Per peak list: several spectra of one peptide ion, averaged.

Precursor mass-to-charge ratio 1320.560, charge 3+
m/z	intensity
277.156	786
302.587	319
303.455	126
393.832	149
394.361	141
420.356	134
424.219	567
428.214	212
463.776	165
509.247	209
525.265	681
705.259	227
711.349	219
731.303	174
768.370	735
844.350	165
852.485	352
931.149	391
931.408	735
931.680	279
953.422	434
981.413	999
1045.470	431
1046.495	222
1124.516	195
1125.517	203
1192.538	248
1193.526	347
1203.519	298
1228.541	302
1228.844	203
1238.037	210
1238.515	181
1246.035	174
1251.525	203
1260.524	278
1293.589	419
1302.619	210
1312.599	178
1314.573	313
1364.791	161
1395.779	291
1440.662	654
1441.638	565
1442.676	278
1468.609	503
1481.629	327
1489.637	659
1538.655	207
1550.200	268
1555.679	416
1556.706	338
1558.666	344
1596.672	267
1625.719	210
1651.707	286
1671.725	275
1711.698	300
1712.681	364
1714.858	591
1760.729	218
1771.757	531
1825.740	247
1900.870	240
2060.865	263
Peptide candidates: {"YLYSMGEHPSTSDQDN[+0.9840]SFKTDDFTFNYGWTYNK": "fairly high, 85%", "YLYSMGEHPSTSDQ[+0.9840]DNSFKTDDFTFNYGWTYNK": "very low, 15%"}
The peaks do not settle the modification site.
Molecular formula: C178H239N41O61S; Calculated monoisotopic mass: 3958.6581 Da; Intensity explained: 59%; Bond coverage: 20 of 32
Identified fragments (first sequence):
b2+: 277.156
y3+: 424.219
b4-H2O+: 509.247
y4+: 525.265
y5+: 711.349
y6+: 768.370
b7+: 844.350
a8+: 953.422
b8+: 981.413
y8+: 1045.470
y9+: 1192.538
y9+ M+1: 1193.526
y20-NH3++: 1238.037
b22-H2O++: 1251.525
b22++: 1260.524
y10+: 1293.589
prec-H2O+++: 1314.573
y11+: 1440.662
y24++: 1441.638
b13+: 1468.609
y25-NH3++: 1481.629
y12-NH3+: 1538.655
y12+: 1555.679
y12+ M+1: 1556.706
y26++: 1558.666
b14+: 1596.672
y28++: 1651.707
b15+: 1711.698
b15+ M+1: 1712.681
y30++: 1760.729
y14+: 1771.757
b18+: 2060.865

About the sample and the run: Material from Escherichia coli was analysed. The fragments were produced by HCD.